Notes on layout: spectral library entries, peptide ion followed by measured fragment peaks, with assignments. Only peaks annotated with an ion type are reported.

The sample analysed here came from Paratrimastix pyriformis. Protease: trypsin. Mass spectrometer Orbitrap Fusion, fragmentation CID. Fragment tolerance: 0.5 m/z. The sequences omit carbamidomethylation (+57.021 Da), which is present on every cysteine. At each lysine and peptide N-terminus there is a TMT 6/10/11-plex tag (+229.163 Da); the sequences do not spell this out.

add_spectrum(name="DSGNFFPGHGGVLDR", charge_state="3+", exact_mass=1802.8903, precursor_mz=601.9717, mz=[1054.56,1052.39,1051.49,908.64,907.51,897.57,869.39,815.54,811.35,810.32,757.97,753.31,751.41,750.27,701.35,623.37,617.38,616.28,595.95,594.66,575.26,559.27,527.82,517.22,489.20,454.27,445.33,432.22,405.66,403.26,377.28,345.22,273.02,175.16], intensity=[2,3,8,15,89,81,6,35,2,16,4,12,10,75,5,9,6,40,22,9,9,12,14,6,4,100,17,2,3,3,35,4,5,4], ion=["y_10","b_8+i","b_8","y_9+i","y_9","b_6","a_6","b_14²⁺","y_8+i","y_8","b_13²⁺","y_7","b_5+i","b_5","b_12²⁺","b_10²⁺","y_6+i","y_6","p-H2O³⁺","b_9²⁺","a_4","y_5","y_10²⁺","b_8-H2O²⁺","b_3","y_9²⁺","y_9-H2O²⁺","b_2","y_8²⁺","y_3","y_7²⁺","b_1","y_2-NH3","y_1"])
Confidence: 0.99

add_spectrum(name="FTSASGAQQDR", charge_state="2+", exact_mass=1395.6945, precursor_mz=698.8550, mz=[1223.58,1222.60,1205.48,1204.51,1107.63,1020.56,1002.29,980.61,979.51,961.42,951.50,919.34,851.39,832.35,780.27,761.44,723.25,689.85,636.31,618.37,617.24,608.22,565.24,546.02,537.22,478.17,450.14,418.13,401.18,377.18,349.20,290.03,273.13], intensity=[8,100,4,4,12,86,5,3,32,3,3,42,37,23,23,29,23,82,31,7,3,6,23,6,4,19,6,3,4,34,19,3,4], ion=["b_10+i","b_10","b_10-NH3","b_10-H2O","b_9","y_10","y_10-H2O","b_8+i","b_8","b_8-H2O","a_8","y_9","b_7","y_8","b_6","y_7","b_5","p-H2O²⁺","b_4","b_4-H2O","y_5","a_4","b_3","y_4","a_3","b_2","a_2","y_3","y_3-NH3","b_1","a_1","y_2","y_2-NH3"])
Confidence: 0.99